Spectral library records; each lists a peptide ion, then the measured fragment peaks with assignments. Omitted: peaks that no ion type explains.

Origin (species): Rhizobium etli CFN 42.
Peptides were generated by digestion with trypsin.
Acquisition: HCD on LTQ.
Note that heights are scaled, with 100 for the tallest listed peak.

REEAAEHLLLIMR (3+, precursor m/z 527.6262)
110.072 50 <imm. H> | 175.120 33 <y1> | 412.190 100 <b7²⁺> | 419.246 12 <y3> | 448.284 13 <y7²⁺> | 468.732 32 <b8²⁺>
525.275 16 <b9²⁺> | 532.330 41 <y4> | 557.270 12 <b5> | 645.414 74 <y5> | 686.313 71 <b6> | 758.502 43 <y6>
823.371 17 <b7>
Estimated confidence: 0.99